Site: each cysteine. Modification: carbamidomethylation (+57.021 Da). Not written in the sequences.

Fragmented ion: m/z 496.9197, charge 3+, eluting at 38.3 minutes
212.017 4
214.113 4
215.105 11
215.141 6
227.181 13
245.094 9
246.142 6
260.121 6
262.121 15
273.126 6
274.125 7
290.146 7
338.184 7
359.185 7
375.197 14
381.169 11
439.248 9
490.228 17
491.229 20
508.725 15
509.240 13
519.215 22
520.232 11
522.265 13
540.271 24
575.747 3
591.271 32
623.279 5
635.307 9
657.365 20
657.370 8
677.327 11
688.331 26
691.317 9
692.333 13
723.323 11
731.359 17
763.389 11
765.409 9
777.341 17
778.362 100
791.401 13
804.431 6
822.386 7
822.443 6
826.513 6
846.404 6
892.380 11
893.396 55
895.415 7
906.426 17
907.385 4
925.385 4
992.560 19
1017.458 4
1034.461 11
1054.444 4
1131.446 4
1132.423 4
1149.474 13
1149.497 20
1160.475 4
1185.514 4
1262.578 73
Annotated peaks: 338.18 y2 | 540.27 y4 | 677.33 y5 | 1034.46 y8 | 1149.50 y9 | 1262.58 y10 | 688.33 y11^2 | 522.27 y4-H2O | 1017.46 y8-NH3 | 508.73 y8-H2O^2 | 623.28 y10-NH3^2
Call: LLLDQDNHTTYR
Estimated confidence: 0.99
Modifications: none
Calculated monoisotopic mass: 1487.7369 Da
Precursor error: +0.3 ppm
Intensity explained: 24%
Bonds covered: 7 of 11
Measured neutral mass: 1487.737 Da
Order taken from the database: Q5-N7, Y11-R12

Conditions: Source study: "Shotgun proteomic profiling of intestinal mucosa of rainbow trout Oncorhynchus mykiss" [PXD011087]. The sample derives from Oncorhynchus mykiss. Sample conditions: material: posterior intestinal mucosa; treatment: Yersinia ruckeri biotype 1 (CSF007-82) bath exposure; time: 3 days post exposure; extract: FASP tryptic digest. The proteins had been digested by trypsin. Instrument of acquisition: TripleTOF 5600.